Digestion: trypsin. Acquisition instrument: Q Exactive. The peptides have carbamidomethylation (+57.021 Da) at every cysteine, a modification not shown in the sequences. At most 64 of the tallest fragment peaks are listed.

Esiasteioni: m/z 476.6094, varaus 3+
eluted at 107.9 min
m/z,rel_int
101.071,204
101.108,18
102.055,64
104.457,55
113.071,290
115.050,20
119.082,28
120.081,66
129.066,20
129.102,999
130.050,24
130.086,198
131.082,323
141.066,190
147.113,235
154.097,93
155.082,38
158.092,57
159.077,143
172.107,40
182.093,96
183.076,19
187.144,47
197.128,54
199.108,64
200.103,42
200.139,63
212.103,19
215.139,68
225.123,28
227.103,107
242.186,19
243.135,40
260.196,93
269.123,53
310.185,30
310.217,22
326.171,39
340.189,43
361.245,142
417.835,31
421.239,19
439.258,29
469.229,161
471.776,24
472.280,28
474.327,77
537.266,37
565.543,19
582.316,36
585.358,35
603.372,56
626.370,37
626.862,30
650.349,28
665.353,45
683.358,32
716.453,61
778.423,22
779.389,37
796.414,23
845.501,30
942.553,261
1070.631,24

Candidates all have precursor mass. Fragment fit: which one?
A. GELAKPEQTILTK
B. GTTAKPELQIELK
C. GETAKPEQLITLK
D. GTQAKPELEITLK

Pick D, GTQAKPELEITLK.

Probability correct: 99%
Explained peaks: 147.113 y1 | 260.196 y2 | 361.245 y3 | 474.327 y4 | 603.372 y5 | 716.453 y6 | 845.501 y7 | 942.553 y8 | 471.776 y8²⁺ | 1070.631 y9 | 159.077 b2 | 129.102 y1-H2O | 130.086 y1-NH3 | 242.186 y2-H2O | 585.358 y5-H2O | 626.370 y11-H2O²⁺ | 626.862 y11-NH3²⁺ | 141.066 b2-H2O | 269.123 b3-H2O | 469.229 b9-NH3²⁺ | 131.082 a2 | 172.107 internal-QA-CO | 187.144 internal-IT-CO | 197.128 internal-IT-H2O | 199.108 internal-PE-CO | 200.103 internal-QA | 200.139 internal-AK | 215.139 internal-IT | 225.123 internal-EL-H2O | 227.103 internal-PE | 243.135 internal-EL | 340.189 internal-PEL | 582.316 internal-PELEI | 683.358 internal-PELEIT | 101.071 imm. Q | 101.108 imm. K | 102.055 imm. E | 472.280 y8²⁺ isotope